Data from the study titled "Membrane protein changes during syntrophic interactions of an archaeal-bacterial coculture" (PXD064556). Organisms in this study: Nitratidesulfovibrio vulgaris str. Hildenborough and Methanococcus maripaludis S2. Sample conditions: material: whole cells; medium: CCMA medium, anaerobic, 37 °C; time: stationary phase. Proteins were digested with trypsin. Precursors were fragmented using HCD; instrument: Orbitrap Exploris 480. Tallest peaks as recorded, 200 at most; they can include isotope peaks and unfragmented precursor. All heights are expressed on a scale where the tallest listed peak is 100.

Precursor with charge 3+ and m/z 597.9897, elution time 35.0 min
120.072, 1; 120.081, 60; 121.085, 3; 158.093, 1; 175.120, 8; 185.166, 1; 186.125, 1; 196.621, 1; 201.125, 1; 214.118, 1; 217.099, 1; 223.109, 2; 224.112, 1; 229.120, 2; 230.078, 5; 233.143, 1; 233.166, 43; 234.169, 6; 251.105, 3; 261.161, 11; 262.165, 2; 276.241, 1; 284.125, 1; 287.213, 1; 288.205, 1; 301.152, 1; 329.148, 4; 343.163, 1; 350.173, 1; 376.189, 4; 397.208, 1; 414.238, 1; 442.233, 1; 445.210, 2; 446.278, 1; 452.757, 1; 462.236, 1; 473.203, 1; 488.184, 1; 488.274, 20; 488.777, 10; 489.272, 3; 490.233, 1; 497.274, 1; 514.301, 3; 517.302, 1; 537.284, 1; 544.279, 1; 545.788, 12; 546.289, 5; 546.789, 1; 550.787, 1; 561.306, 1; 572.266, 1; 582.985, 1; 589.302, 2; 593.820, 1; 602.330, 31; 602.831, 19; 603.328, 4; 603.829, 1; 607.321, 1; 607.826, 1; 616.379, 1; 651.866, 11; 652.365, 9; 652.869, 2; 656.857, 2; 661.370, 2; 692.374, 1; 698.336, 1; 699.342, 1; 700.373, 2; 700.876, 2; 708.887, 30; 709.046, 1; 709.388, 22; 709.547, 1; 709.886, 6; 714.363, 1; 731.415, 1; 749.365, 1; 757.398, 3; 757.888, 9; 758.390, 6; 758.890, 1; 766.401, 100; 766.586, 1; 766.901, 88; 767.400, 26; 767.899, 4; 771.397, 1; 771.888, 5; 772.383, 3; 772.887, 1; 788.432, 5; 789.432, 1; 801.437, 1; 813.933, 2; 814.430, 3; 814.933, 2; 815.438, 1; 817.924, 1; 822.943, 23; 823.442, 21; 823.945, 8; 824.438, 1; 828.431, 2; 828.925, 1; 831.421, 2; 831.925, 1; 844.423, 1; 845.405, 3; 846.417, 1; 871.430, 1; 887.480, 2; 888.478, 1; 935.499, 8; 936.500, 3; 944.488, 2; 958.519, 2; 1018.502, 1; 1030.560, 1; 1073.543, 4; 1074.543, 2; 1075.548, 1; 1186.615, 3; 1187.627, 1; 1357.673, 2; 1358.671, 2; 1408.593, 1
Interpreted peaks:
y1 +R 175.120
y4 +PLE 514.301
y5 +F 661.370
y7++ +SR 452.757
y8++ +A 488.274
y9++ +D 545.788
y10++ +I 602.330
y11++ +V 651.866
y12++ +N 708.887
y13++ +D 766.401
y14++ +L 822.943
b2 +FL 261.161
b3 +D 376.189
b4 +N 490.233
b5 +V 589.302
y1-NH3 158.093
y4-NH3 497.274
y7-NH3 887.480
y8-NH3 958.519
y9-NH3 1073.543
y10-NH3++ 593.820
y12-NH3++ 700.373
y13-H2O++ 757.398
y13-NH3++ 757.888
y14-H2O++ 813.933
y14-NH3++ 814.430
b4-NH3 473.203
b8-NH3 871.430
a2 233.166
a4 462.236
a5 561.306
internal NV-CO 186.125
internal LD-CO 201.125
internal NV 214.118
internal LD 229.120
internal DN 230.078
internal DNV 329.148
internal LDN 343.163
internal LDNV 442.233
Imm-F 120.081
Imm-F 13C 121.085
a2 13C 234.169
b2 13C 262.165
y8++ 13C 488.777
y9++ 13C 546.289
y9++ 13C2 546.789
y10++ 13C 602.831
y10++ 13C2 603.328
y10++ 13C3 603.829
y11++ 13C 652.365
y11++ 13C2 652.869
y12-NH3++ 13C 700.876
y12++ 13C 709.388
y12++ 13C2 709.886
y13-NH3++ 13C 758.390
y13-NH3++ 13C2 758.890
y13++ 13C 766.901
y13++ 13C2 767.400
y13++ 13C3 767.899
y14-NH3++ 13C 814.933
y14-NH3++ 13C2 815.438
y14++ 13C 823.442
y14++ 13C2 823.945
y7-NH3 13C 888.478
y9-NH3 13C 1074.543
y9-NH3 13C2 1075.548
Leading candidate: FLDNVIDASRFPLER
Chance of being right: 99%
Mods: none | Mass error: +8.8 ppm | Share of listed intensity explained: 88% | Cleavages seen: 11 of 14 | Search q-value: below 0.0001 | Observed mass: 1790.947 Da | Order not fixed by the main ion series: S9-R10, P12-E14